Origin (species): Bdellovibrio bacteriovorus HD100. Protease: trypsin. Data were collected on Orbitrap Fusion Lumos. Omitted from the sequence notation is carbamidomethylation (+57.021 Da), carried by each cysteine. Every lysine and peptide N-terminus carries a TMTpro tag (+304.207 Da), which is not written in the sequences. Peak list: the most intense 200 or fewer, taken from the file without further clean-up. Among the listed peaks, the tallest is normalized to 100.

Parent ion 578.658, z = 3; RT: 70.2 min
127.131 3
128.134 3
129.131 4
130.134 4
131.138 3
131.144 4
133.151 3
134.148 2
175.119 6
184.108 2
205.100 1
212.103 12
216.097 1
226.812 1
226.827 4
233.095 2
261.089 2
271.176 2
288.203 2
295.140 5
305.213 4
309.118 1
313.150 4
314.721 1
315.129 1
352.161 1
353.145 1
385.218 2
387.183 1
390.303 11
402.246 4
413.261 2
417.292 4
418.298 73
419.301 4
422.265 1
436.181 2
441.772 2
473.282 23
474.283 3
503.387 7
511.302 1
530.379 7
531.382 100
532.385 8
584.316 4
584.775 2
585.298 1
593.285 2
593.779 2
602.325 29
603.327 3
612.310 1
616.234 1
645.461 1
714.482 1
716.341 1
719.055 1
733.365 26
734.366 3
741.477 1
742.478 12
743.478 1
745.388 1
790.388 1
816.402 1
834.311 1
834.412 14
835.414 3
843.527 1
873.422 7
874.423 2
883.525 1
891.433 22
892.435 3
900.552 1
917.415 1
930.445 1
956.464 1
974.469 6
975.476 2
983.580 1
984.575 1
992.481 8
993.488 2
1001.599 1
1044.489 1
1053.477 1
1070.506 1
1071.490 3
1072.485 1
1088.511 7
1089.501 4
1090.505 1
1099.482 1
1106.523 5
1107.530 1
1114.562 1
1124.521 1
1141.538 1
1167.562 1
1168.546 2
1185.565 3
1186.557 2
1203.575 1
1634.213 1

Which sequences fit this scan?
  LIPNTGTMEANLR - 99%

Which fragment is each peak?
y1 175.119
y2 288.203
y3 402.246
y4 473.282
y5 602.325
y6 733.365
y7 834.412
y8 891.433
y9 992.481
y10 1106.523
y11 1203.575
b1 418.298
b2 531.382
b4 742.478
b5 843.527
b6 900.552
b7 1001.599
y2-17 271.176
y3-17 385.218
y5-18 584.316
y5-17 585.298
y6-17 716.341
y7-18 816.402
y8-18 873.422
y9-18 974.469
y10-18 1088.511
y10-17 1089.501
y11-18 1185.565
y11-18^2 593.285
y11-17^2 593.779
b6-17 883.525
b7-18 983.580
a1 390.303
a2 503.387
a4 714.482
PN-28 internal 184.108
TM-28 internal 205.100
PN internal 212.103
NT internal 216.097
TM internal 233.095
ME internal 261.089
PNT-18 internal 295.140
PNT internal 313.150
EAN internal 315.129
intact tag 305.213
tag reporter 127.131
tag reporter 128.134
tag reporter 129.131
tag reporter 130.134
tag reporter 131.138
tag reporter 131.144
tag reporter 133.151
tag reporter 134.148
b1 iso1 419.301
y4 iso1 474.283
b2 iso1 532.385
y5 iso1 603.327
y6 iso1 734.366
b4 iso1 743.478
y7 iso1 835.414
y8-18 iso1 874.423
y8 iso1 892.435
y9-18 iso1 975.476
b7-18 iso1 984.575
y9 iso1 993.488
y10-17 iso1 1090.505
y10 iso1 1107.530

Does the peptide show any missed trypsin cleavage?
No site was missed.

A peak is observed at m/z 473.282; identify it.
The peak at m/z 473.282 is y4: the last 4 residues (ANLR), charge 1+.

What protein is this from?
ABC transporter, substrate binding protein (appA, Q6ML31), residues 250 to 262.